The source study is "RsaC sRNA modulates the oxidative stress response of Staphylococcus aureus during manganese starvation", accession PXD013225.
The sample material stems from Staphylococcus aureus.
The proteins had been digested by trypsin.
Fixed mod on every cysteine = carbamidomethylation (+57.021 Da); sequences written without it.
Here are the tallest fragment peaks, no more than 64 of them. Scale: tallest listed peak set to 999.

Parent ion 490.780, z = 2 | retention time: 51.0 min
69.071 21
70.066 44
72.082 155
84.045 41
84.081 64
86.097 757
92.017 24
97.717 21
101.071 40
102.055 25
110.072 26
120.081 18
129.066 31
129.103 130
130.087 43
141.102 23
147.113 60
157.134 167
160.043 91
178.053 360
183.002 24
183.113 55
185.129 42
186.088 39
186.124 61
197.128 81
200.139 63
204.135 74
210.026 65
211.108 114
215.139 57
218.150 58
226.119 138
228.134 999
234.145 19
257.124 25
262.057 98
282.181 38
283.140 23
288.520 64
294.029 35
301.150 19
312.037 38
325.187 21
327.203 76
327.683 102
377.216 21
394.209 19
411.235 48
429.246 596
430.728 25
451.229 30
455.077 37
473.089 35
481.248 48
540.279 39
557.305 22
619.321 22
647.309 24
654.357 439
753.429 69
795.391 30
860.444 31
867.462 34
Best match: INVPQPQGK
Certainty: very strong
Lower-ranked matches: none
Formula: C43H73N13O13 | Theoretical neutral mass: 979.5451 Da | Intensity explained: 72% | Protein: Carbamoyl phosphate synthase large chain (carB, P63739) | Organism: Staphylococcus aureus
What each peak is: 70.066 is Imm-P; 72.082 is Imm-V; 84.045 is Imm-Q-NH3; 84.081 is Imm-K-NH3; 86.097 is Imm-L/I; 101.071 is Imm-Q; 129.103 is y1-H2O; 130.087 is y1-NH3; 147.113 is y1; 186.088 is QG internal; 186.124 is y2-H2O; 197.128 is VP internal; 200.139 is a2; 204.135 is y2; 211.108 is b2-NH3; 226.119 is PQ internal; 228.134 is b2; 283.140 is PQG internal; 325.187 is VPQ internal; 327.203 is b3; 327.683 is y6++; 377.216 is y7++; 411.235 is y4-H2O; 429.246 is y4; 451.229 is PQPQ internal; 540.279 is y5-NH3; 557.305 is y5; 654.357 is y6; 753.429 is y7; 867.462 is y8